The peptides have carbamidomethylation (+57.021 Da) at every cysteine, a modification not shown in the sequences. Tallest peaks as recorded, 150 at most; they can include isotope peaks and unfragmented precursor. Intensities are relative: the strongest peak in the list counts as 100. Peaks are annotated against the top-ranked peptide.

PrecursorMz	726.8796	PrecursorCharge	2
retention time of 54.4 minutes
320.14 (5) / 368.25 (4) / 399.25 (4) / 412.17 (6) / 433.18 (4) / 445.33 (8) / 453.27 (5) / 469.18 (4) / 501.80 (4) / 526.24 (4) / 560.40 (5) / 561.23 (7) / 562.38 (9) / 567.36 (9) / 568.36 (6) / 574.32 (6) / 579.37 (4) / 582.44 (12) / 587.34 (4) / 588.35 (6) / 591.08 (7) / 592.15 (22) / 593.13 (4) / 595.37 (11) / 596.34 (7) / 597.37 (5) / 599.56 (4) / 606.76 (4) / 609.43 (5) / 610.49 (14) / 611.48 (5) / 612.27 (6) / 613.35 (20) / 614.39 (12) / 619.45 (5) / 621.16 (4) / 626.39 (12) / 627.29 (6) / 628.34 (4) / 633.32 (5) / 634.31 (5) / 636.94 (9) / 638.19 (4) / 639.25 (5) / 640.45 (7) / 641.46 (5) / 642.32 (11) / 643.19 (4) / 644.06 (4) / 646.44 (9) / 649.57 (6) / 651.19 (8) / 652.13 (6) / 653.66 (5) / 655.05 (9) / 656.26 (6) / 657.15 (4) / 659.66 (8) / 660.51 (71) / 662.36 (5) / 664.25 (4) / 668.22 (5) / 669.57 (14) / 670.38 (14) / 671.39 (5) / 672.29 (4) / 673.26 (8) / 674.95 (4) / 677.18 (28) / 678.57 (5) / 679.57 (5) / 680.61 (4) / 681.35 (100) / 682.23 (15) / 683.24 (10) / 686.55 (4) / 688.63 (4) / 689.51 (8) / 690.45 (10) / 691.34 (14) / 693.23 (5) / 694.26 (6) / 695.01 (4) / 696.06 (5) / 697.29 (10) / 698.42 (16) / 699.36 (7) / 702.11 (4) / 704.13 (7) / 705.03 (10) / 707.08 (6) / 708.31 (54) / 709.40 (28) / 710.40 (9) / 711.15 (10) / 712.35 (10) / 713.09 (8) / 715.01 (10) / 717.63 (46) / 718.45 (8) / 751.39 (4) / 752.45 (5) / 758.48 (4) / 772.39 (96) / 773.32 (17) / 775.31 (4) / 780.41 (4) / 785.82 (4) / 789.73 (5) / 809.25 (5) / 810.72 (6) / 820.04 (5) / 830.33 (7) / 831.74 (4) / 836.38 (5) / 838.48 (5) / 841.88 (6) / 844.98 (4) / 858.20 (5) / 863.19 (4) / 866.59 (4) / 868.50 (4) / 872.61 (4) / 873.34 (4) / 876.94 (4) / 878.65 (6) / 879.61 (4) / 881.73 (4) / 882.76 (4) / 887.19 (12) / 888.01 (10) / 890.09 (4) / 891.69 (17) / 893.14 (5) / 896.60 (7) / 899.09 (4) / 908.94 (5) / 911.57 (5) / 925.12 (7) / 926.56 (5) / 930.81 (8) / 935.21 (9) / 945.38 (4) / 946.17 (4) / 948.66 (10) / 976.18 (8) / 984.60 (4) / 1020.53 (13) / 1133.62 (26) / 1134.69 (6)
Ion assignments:
320.14,y2+ +WD
433.18,y3+ +L
562.38,y4+ +E
772.39,y6+ +PI
984.60,y8+ +LV
469.18,b4+
582.44,b5+ +L
681.35,b6+ +V
1020.53,b9+ +PIE
1133.62,b10+ +L
660.51,b11++ +W
717.63,parent-H2O++
682.23,b6+ isotope
773.32,y6+ isotope
1134.69,b10+ isotope
Assignment: HAPYLVPIELWD
Certainty: confident
Runners-up: none close
Modifications: none | Molecular formula: C71H101N15O18 | Calculated mass: 1451.7449 Da | Intensity explained: 30% | Neutral mass: 1451.745 Da | Termini: one end was not made by the enzyme

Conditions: Sample details: run type: standard; material: synthetic tryptic peptide pool. Measured on Orbitrap Fusion ETD (CID). The fragment scans are low resolution (about ±0.5 m/z). The peptides are synthetic standards.